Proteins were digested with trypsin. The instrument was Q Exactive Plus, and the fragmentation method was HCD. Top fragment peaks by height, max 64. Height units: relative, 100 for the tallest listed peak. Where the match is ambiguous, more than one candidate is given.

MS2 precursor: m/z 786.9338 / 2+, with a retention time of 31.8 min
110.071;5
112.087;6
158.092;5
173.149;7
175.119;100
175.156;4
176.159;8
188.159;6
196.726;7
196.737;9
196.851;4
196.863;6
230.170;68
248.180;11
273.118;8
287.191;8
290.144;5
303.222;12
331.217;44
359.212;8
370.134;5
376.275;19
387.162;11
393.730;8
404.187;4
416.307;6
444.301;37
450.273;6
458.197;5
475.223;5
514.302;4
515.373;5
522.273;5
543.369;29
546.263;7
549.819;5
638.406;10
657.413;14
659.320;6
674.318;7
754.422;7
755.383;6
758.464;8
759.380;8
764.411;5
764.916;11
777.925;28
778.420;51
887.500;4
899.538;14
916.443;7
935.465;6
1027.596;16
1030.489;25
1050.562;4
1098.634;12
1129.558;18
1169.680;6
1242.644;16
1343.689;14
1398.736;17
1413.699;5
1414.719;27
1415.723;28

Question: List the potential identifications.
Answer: [+229.1629]-TLVNELQAANDR
Confidence in the match: high, 99%
Alternatives: nothing close

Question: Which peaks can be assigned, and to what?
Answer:
112.087 R-NH3 immonium
158.092 y1-NH3
175.119 y1
230.170 cleaved tag
273.118 y2-NH3
290.144 y2
303.222 a1
331.217 b1
387.162 y3-NH3
404.187 y3
416.307 a2
444.301 b2
458.197 y4-NH3
475.223 y4
515.373 a3
543.369 b3
546.263 y5
657.413 b4
674.318 y6
777.925 prec-H2O^2
778.420 prec-NH3^2
899.538 b6
916.443 y8
1027.596 b7
1030.489 y9
1098.634 b8
1129.558 y10
1169.680 b9
1242.644 y11
1398.736 b11

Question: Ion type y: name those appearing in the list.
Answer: y1, y2, y3, y4, y5, y6, y8, y9, y10 and y11.

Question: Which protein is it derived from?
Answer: HTH merR-type domain-containing protein (DQK91_08660, A0A6P1ZKP0), residues 109 to 120 (not unique: other genes encoding it, 1).